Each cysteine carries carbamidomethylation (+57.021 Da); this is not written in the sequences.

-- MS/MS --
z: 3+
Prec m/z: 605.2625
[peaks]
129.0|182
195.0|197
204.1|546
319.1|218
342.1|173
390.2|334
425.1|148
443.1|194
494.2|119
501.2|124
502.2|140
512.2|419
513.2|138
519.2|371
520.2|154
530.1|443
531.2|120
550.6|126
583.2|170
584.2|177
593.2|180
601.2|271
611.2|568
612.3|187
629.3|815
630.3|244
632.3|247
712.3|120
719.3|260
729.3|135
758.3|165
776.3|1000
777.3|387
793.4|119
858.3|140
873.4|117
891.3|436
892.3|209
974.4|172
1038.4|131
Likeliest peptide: HGFTSVM[Oxidation]M[Oxidation]DGSLEADGK (confidence 99%)
PTMs: oxidation on M7 and oxidation on M8
Precursor mass error: -0.1 ppm
Matched intensity: 86%
Taxon: Trichodesmium erythraeum
Neutral mass: 1812.766 Da
Residues whose order the peaks leave open: H1-G2, D9-G10, G16-K17
Peak identities:
776.3: y8+ or b7+
629.3: b6+
611.2: b6-H2O+
204.1: y2+
530.1: b5+
891.3: y9+
512.2: b5-H2O+
519.2: y5+
390.2: y4+
601.2: a6+
719.3: y7+
632.3: y6+
630.3: b6+ isotope
319.1: y3+
892.3: y9+ isotope
195.0: b2+
443.1: b4+
612.3: b6-H2O+ isotope
129.0: y1-H2O+
593.2: y11++
584.2: y11-H2O++
342.1: b3+
758.3: b7-H2O+ or y8-H2O+
520.2: y5+ isotope
425.1: b4-H2O+
502.2: y5-NH3+ or a5+
513.2: b5-H2O+ isotope
1038.4: y10+ or b9+
501.2: y5-H2O+
531.2: b5+ isotope
873.4: y9-H2O+

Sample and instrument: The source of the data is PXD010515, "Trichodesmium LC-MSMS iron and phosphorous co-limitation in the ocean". Source species: Trichodesmium erythraeum IMS101. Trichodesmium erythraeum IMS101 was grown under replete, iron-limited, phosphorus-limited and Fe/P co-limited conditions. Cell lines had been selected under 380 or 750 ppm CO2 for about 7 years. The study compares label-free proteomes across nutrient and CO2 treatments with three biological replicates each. Recorded for this sample: strain: IMS101. Digested with trypsin. Instrument used: Orbitrap Fusion. The fragment scans are low resolution (about ±0.5 m/z).